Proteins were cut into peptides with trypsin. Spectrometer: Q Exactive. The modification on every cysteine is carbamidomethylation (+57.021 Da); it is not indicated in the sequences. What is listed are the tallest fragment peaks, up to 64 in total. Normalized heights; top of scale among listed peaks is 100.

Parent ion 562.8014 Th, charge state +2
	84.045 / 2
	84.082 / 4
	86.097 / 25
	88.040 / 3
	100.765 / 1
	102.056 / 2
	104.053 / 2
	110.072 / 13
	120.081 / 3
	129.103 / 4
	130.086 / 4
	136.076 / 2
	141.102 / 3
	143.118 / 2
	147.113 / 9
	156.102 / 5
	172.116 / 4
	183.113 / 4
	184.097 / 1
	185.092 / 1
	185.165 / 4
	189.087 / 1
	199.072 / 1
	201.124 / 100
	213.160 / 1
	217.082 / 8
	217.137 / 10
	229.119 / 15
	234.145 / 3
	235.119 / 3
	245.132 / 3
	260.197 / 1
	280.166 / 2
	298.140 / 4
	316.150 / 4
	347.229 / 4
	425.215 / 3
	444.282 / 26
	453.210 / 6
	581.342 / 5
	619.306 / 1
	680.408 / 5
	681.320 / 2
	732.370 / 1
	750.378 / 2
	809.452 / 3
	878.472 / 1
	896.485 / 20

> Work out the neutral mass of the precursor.
M = (m/z − 1.00728) × 2 = 1123.588 Da.

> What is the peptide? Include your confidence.
DISEVHPSIK [99%]

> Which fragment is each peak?
a2+ 201.12, y4+ 444.28, immonium L/I 86.10, y8+ 896.49, b2+ 229.12, immonium H 110.07, y1+ 147.11, internal SE 217.08, internal SEVH 453.21, y6+ 680.41, y5+ 581.34, y1-H2O+ 129.10, y1-NH3+ 130.09, immonium K-NH3 84.08, b3-H2O+ 298.14, b3+ 316.15, y3+ 347.23, y7+ 809.45, a1+ 88.04, internal HP 235.12, b6+ 681.32, immonium E 102.06, immonium E-H2O 84.05, internal SE-CO 189.09, y2+ 260.20, internal PS 185.09, internal SE-H2O 199.07, y8-H2O+ 878.47

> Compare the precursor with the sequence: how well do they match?
+0.8 ppm, based on a calculated m/z of 562.8009.